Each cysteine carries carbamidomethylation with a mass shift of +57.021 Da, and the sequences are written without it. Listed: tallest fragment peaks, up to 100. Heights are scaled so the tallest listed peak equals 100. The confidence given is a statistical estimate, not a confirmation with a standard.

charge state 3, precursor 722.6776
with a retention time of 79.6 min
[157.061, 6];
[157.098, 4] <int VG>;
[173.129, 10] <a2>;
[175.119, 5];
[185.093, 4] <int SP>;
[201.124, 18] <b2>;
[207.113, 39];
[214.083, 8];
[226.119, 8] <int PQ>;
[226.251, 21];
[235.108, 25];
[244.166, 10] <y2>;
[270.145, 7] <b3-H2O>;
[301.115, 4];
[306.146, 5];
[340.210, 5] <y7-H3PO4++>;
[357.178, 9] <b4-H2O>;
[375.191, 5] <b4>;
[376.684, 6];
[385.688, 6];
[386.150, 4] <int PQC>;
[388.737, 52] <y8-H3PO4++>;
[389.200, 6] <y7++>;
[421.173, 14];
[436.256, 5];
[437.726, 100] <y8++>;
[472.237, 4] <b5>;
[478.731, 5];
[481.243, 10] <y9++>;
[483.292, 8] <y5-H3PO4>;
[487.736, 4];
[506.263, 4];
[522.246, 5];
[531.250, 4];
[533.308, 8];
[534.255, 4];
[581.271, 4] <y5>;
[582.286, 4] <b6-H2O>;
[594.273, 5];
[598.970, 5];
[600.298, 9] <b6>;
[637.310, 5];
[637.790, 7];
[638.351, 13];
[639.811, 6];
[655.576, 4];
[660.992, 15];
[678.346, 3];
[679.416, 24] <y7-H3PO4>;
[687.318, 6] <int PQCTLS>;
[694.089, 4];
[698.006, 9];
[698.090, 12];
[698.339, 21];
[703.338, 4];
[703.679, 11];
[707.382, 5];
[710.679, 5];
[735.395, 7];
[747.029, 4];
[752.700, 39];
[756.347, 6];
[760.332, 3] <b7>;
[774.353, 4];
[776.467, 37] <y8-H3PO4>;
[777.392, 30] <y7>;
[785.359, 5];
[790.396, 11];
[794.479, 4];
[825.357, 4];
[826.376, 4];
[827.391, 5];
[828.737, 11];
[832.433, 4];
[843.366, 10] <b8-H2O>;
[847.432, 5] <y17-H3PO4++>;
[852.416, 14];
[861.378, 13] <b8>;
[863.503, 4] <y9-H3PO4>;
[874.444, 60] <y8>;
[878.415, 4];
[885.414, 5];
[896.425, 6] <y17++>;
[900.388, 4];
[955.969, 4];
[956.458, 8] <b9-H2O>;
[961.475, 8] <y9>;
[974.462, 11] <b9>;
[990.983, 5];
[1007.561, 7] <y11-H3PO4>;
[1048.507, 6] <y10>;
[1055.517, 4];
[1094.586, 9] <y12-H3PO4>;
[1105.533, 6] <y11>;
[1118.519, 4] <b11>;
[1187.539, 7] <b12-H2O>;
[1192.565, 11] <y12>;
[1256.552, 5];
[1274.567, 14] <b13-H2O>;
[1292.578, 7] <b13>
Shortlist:
  LSSSPQCTLSGSSPPVGS[Phospho]LPK, probability 99%
Monoisotopic mass: 2165.0076 Da; Precursor mass error: +1.6 ppm; Matched intensity: 55%; Bond coverage: 14 of 20; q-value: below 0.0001; Observed mass: 2165.011 Da; Stretches of unproven order: L1-S2, P15-V16, G17-L19, P20-K21

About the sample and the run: organism=Arabidopsis thaliana. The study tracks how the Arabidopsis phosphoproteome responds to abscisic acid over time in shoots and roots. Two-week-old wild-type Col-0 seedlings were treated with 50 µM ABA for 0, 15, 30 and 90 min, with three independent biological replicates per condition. The sample: strain: Col-0; genotype: wild type; material: shoot; treatment: abscisic acid (ABA); dose: 50 µM; time: 90 min; extract: phosphopeptide enrichment (HAMMOC). Enzyme: trypsin. Acquisition details: instrument Q Exactive, fragmentation HCD.